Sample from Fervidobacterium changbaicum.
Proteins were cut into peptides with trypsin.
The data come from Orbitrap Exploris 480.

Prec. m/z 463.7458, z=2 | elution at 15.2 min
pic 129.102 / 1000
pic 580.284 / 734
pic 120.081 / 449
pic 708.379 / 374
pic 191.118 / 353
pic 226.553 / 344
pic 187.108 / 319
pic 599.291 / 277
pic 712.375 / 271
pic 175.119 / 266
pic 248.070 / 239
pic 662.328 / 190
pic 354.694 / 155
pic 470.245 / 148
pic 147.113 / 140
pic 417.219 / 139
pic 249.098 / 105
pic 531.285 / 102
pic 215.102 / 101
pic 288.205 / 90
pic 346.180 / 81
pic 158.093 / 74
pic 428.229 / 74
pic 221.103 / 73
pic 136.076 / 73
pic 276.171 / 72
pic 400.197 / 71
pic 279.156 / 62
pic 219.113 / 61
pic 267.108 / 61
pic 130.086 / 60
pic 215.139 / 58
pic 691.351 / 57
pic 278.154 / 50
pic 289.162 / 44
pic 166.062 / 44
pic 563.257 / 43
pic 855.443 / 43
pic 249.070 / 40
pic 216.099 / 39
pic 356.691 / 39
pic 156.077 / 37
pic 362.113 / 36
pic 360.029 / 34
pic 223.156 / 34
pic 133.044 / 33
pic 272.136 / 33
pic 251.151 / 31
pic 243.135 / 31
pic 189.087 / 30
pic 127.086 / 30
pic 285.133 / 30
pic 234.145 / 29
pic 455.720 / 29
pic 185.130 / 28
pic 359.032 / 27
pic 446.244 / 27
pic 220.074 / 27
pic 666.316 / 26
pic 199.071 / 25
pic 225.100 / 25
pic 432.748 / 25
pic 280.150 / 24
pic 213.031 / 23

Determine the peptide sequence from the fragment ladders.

The precursor ion (m/z 463.7458, charge 2+) has a neutral mass of 925.477 Da.

y-ion ladder, read starting at the C-terminus, from H2O plus a proton (19.018):
y1 175.119: +156.101 = R
y2 289.162: +114.043 = N
y3 417.219: +128.057 = Q
y4 580.284: +163.065 = Y
y5 708.379: +128.095 = K
y6 855.443: +147.064 = F
How far from the last y ion to MH+? 71.04 = A

This spectrum was matched to AFKYQNR, which has a computed mass of 925.477 Da.

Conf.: 99%
Fragment ions: 120.08 is immonium F, 136.08 is immonium Y, 158.09 is y1-NH3, 175.12 is y1, 191.12 is a2, 219.11 is b2, 272.14 is y2-NH3, 276.17 is int FK, 289.16 is y2, 346.18 is y5-NH3++, 354.69 is y5++, 400.20 is y3-NH3, 417.22 is y3, 428.23 is y6++, 563.26 is y4-NH3, 580.28 is y4, 691.35 is y5-NH3, 708.38 is y5, 855.44 is y6